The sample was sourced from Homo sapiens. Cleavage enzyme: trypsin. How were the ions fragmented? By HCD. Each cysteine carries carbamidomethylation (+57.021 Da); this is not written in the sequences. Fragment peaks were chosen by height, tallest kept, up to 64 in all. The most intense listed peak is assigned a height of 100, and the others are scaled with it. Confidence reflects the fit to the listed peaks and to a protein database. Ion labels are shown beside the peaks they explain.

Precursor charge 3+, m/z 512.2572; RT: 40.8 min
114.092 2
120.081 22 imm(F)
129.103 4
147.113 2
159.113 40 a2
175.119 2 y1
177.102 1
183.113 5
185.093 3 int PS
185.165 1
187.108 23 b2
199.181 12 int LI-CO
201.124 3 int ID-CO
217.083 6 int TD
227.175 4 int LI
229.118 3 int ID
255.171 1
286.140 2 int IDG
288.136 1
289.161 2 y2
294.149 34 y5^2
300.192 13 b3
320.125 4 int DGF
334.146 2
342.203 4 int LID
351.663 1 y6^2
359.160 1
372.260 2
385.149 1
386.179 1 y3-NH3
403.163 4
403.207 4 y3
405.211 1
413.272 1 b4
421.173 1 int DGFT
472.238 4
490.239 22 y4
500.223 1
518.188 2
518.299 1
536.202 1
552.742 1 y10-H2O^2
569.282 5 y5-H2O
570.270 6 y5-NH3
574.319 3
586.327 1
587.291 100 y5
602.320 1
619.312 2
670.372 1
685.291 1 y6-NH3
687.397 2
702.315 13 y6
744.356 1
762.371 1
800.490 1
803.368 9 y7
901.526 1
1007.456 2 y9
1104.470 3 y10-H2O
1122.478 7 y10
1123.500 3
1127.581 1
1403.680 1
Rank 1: SVLIDGFTDPSNNR
Probability: 0.99
Calculated monoisotopic mass: 1533.7423 Da; Precursor mass error: +4.8 ppm; Organism: Homo sapiens; Order not shown by the fragments: S1-V2, G6-F7